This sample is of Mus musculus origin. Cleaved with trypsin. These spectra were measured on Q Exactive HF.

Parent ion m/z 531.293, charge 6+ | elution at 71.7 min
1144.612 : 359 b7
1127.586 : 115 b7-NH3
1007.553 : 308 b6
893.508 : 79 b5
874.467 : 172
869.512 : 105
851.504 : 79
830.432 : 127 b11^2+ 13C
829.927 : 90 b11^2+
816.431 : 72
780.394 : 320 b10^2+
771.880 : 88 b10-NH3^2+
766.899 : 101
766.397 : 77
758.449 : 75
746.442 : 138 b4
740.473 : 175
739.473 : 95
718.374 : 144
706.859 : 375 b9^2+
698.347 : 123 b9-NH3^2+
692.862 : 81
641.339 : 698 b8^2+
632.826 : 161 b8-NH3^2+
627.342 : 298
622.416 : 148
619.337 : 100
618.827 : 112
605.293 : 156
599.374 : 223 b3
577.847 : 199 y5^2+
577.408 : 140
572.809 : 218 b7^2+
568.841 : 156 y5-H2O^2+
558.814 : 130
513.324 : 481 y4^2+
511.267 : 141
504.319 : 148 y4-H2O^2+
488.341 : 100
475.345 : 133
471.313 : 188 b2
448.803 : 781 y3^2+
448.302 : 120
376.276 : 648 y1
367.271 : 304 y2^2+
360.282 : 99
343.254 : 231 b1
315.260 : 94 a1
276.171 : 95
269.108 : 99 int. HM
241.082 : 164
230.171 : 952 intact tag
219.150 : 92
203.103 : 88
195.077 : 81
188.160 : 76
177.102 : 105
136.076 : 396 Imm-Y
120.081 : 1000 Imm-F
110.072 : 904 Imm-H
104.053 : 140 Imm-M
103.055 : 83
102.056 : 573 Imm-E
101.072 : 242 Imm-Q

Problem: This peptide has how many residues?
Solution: It contains 19 residues.

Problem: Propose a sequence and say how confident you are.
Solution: [TMT6plex]-LQQFFNHHMFVLEQEEYK[TMT6plex]K[TMT6plex] (99%)

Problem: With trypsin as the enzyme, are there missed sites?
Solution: After K18; 1 in total.